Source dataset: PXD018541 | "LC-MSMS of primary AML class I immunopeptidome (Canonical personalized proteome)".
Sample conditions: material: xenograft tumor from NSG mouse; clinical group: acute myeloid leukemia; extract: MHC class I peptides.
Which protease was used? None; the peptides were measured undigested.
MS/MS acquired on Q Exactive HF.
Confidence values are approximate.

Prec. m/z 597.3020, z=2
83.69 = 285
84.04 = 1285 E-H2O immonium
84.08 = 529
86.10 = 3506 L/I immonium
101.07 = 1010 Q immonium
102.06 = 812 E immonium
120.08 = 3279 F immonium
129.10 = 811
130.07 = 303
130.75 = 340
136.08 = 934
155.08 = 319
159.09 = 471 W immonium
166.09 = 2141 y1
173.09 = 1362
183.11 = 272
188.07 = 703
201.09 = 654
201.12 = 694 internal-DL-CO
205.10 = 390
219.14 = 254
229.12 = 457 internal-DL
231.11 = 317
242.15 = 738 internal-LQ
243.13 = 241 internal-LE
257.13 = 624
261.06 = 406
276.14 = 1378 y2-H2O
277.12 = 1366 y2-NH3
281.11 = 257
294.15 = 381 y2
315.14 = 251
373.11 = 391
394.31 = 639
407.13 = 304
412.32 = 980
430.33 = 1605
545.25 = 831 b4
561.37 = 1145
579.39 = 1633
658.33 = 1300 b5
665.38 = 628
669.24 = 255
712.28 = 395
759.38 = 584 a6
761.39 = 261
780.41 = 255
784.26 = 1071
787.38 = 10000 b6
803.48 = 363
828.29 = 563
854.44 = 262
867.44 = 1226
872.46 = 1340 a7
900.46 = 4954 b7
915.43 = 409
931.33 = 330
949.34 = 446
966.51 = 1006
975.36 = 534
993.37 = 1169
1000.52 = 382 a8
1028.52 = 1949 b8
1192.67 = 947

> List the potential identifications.
WRSDLELQF (high)